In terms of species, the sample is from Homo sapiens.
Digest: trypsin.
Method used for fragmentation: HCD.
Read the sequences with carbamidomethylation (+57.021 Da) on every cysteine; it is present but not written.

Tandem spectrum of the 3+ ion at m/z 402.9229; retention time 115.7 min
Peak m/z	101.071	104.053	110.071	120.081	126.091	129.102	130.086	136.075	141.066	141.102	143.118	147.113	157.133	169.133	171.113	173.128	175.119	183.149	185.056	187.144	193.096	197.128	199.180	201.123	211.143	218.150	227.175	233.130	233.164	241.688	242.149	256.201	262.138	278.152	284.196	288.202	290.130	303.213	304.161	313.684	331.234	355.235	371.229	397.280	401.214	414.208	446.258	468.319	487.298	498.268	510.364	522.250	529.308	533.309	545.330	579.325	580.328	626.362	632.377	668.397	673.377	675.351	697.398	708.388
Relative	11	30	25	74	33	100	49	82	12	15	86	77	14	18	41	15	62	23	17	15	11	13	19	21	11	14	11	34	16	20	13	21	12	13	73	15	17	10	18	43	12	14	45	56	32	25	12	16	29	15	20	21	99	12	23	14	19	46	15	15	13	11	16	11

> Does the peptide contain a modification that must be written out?
Yes, this peptide has acetylation on the N-terminus.

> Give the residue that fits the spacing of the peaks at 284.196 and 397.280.
The gap equals 113.084 and corresponds to leucine or isoleucine (L/I), which has a residue mass of 113.084.

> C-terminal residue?
Lysine (K).

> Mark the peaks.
{"129.102": "y(1)-H2O", "130.086": "y(1)-NH3", "147.113": "y(1)", "256.201": "a(2)", "284.196": "b(2)", "303.213": "y(2)", "313.684": "y(5)^2", "397.280": "b(3)", "510.364": "b(4)", "529.308": "y(4)", "626.362": "y(5)", "697.398": "y(6)"}

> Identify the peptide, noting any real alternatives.
[Acetyl]-IKIIAPPERK (0.99)

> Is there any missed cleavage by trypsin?
The missed-cleavage count is 2, with no cut after K2 and R9.

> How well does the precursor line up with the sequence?
The error is -2.3 ppm relative to the theoretical m/z of 402.9238.

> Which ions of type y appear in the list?
y1, y2, y4, y5 and y6.

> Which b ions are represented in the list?
b2, b3 and b4.